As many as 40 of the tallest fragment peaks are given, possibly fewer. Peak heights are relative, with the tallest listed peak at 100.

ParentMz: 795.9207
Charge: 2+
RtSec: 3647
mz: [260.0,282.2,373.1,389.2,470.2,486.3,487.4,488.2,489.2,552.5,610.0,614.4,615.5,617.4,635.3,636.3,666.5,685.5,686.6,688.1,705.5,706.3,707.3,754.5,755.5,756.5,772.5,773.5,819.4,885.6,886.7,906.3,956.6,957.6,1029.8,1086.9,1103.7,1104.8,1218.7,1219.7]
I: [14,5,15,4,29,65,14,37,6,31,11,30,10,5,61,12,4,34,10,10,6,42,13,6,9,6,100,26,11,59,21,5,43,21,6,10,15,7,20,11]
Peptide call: (+27.99)-AC(+57.02)IDFAISAKPLTR [90%]
Modified residues: formylation on the N-terminus and carbamidomethylation on C2 | Formula: C70H115N19O21S | Calculated mass: 1589.8236 Da | Precursor error: +2.1 ppm | Intensity explained: 95% | Bonds covered: 10 of 13 | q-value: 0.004 | Stretches of unproven order: A1-C2, L12-R14
Labelled peaks: 389.2 [y_3], 486.3 [y_4], 614.4 [y_5], 685.5 [y_6], 772.5 [y_7], 885.6 [y_8], 956.6 [y_9], 1103.7 [y_10], 552.5 [y_10++], 1218.7 [y_11], 610.0 [y_11++], 666.5 [y_12++], 260.0 [b_2], 373.1 [b_3], 488.2 [b_4], 635.3 [b_5], 706.3 [b_6], 819.4 [b_7], 906.3 [b_8], 754.5 [y_7-H2O], 755.5 [y_7-NH3], 470.2 [b_4-H2O], 617.4 [b_5-H2O], 487.4 [y_4 iso1], 489.2 [b_4 iso1], 615.5 [y_5 iso1], 636.3 [b_5 iso1], 686.6 [y_6 iso1], 707.3 [b_6 iso1], 773.5 [y_7 iso1], 886.7 [y_8 iso1], 957.6 [y_9 iso1], 1104.8 [y_10 iso1], 1219.7 [y_11 iso1]

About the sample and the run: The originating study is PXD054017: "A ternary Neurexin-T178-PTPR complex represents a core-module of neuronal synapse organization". Organisms in this study: Mus musculus and Rattus norvegicus. Sample details: material: brain membrane fraction; treatment: affinity purification with anti-CAC1E; method: Orbitrap Elite, CID top10. Digestion protease: trypsin. Method used for fragmentation: CID. Fragment tolerance: 0.5 m/z.